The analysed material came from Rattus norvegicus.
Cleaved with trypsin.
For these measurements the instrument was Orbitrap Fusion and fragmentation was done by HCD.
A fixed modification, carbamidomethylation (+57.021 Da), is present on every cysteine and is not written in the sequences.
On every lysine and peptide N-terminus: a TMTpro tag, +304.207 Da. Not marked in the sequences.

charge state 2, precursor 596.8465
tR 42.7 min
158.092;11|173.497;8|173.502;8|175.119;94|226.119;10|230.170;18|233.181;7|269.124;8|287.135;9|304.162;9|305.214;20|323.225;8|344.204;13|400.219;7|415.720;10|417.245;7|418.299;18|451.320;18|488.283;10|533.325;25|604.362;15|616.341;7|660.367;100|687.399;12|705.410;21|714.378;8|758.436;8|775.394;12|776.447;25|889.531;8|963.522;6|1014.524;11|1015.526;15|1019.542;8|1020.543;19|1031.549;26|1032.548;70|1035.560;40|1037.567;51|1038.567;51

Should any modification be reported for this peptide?
No, none.

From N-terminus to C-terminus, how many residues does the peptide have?
8 residues long.

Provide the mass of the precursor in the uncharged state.
1191.678 Da. Working: subtract the proton mass 1.00728 from the m/z, then multiply by 2.

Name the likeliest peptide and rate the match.
LDATALER (firm)

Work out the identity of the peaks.
* 175.119 = y1
* 304.162 = y2
* 417.245 = y3
* 488.283 = y4
* 660.367 = y6
* 775.394 = y7
* 418.299 = b1
* 533.325 = b2
* 604.362 = b3
* 705.410 = b4
* 776.447 = b5
* 889.531 = b6
* 158.092 = y1-NH3
* 287.135 = y2-NH3
* 400.219 = y3-NH3
* 687.399 = b4-H2O
* 758.436 = b5-H2O
* 305.214 = intact tag

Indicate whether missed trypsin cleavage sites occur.
None.